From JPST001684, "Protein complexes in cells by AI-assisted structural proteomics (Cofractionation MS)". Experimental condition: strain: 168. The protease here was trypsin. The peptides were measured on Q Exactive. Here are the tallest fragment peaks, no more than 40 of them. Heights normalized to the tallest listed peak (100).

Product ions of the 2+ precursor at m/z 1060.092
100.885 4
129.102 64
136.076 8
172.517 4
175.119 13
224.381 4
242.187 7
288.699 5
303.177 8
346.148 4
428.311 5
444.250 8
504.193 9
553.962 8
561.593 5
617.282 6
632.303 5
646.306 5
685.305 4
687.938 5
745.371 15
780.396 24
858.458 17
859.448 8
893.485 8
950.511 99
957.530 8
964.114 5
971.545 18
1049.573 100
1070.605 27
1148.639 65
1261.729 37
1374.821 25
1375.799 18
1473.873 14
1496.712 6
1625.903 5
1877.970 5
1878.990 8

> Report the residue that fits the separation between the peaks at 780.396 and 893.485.
That is a gap of 113.089, so it matches leucine or isoleucine (L/I) (residue mass 113.084).

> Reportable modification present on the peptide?
No.

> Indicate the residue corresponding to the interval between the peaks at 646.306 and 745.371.
Observed difference: 99.065. Matching residue: valine (V). Residue mass: 99.068.

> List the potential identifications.
1. IKSDSDVLLVVGIGGSYLGAR, 0.99

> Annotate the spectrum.
mz,ion
136.08,imm Y
175.12,y1
242.19,b2
303.18,y3
444.25,b4
646.31,b6
745.37,b7
780.40,y8
858.46,b8
893.49,y9
950.51,y10
971.55,b9
1049.57,y11
1070.61,b10
1148.64,y12
1261.73,y13
1374.82,y14
1473.87,y15
1877.97,y19

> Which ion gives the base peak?
Ion: y11. m/z: 1049.573. Corresponds to the last 11 residues (VGIGGSYLGAR), charge 1+.

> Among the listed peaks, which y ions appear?
y1, y3, y8, y9, y10, y11, y12, y13, y14, y15 and y19.

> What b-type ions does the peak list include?
b2, b4, b6, b7, b8, b9 and b10.